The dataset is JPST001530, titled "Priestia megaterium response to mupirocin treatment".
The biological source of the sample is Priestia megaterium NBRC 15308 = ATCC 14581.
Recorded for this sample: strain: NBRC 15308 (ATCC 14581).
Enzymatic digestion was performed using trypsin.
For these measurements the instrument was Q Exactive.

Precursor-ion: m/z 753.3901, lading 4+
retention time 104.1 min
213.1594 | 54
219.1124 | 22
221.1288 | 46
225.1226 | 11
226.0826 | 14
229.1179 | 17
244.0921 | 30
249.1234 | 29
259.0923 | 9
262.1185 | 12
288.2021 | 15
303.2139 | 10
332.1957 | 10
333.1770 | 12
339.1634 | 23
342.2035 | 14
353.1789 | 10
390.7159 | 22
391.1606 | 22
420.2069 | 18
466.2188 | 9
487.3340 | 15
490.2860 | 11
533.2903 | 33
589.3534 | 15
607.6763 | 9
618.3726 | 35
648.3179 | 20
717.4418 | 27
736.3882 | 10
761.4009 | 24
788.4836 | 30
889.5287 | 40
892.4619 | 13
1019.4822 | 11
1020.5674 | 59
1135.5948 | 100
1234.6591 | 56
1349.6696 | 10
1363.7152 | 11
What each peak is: y2+ = 303.2139, y4+ = 487.3340, y5+ = 618.3726, y6+ = 717.4418, y7+ = 788.4836, y8+ = 889.5287, y9+ = 1020.5674, y10+ = 1135.5948, y11+ = 1234.6591, y12+ = 1363.7152, b2+ = 213.1594, b3+ = 342.2035, int. TF-CO = 221.1288, int. NE-H2O = 226.0826, int. VE = 229.1179, int. NE = 244.0921, int. TF = 249.1234, int. FN = 262.1185, int. FNE = 391.1606
Best hit: LVEVQQTAAMLTTFNEVDMTAVMALRK
Confidence: 0.90
Modifications: none
Molecular formula: C130H220N34O41S3
Theoretical neutral mass: 3009.5337 Da
Precursor mass error: -0.8 ppm
Share of listed intensity explained: 66%
Cleavages seen: 12 of 26
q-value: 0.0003
From protein: Dihydrolipoyllysine-residue succinyltransferase component of 2-oxoglutarate dehydrogenase complex (sucB, A0A0B6AH74)
Protein positions: 217-243
Species: Priestia megaterium
Likely co-fragmented peptide: FALMNMDGITFEELDLSGEK (3+, m/z 754.02): b2+ = 219.1124, b3+ = 332.1957, y3+ = 333.1770, y4+ = 420.2069, y5+ = 533.2903, y6+ = 648.3179, y7+ = 761.4009, y9+ = 1019.4822